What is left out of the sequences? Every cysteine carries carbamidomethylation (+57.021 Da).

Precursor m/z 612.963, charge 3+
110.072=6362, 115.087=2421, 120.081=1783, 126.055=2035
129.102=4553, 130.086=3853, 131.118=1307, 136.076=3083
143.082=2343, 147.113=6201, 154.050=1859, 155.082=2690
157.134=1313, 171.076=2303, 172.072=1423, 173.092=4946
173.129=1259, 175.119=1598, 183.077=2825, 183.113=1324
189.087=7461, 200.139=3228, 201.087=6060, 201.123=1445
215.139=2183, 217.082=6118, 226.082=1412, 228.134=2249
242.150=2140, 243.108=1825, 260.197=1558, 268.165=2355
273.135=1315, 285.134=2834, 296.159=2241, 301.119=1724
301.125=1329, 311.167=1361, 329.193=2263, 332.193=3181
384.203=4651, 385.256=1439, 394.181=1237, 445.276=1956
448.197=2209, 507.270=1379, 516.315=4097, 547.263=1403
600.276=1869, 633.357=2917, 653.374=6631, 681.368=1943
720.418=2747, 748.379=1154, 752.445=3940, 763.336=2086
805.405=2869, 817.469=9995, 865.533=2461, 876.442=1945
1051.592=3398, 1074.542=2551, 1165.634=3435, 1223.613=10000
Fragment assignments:
147.113 → y1 +K
332.193 → y3 +GQ
445.276 → y4 +L
633.357 → y6 +ST
748.379 → y7 +D
805.405 → y8 +G
876.442 → y9 +A
1074.542 → y11 +PT
217.082 → b2 +SE
600.276 → b5 +VFH
763.336 → b6 +Y
129.102 → y1-H2O
130.086 → y1-NH3
189.087 → a2
384.203 → internal-VFH
448.197 → internal-FHY
547.263 → internal-VFHY
110.072 → immonium H
120.081 → immonium F
136.076 → immonium Y
Ranking:
  SEVFHYPTAGDSTLGQK 99%
PTMs: none
Molecular formula: C81H121N21O28
Calculated mass: 1835.8690 Da
Bond coverage: 10 of 16
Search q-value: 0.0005
Observed mass: 1835.867 Da
Order not fixed by the main ion series: S1-E2, V3-H5, P7-T8, S12-T13, G15-Q16

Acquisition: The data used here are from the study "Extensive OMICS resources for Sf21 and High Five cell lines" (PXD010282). The study's record names Spodoptera frugiperda and Trichoplusia ni. Recorded for this sample: strain: Sf21; material: cells; extract: tryptic peptides, high pH reversed-phase prefractionated; method: MaxQuant Andromeda peak list, HCD FTMS. Proteolytic enzyme: trypsin. The peak lists were processed by MaxQuant, which moves fragments of known charge to their 1+ m/z.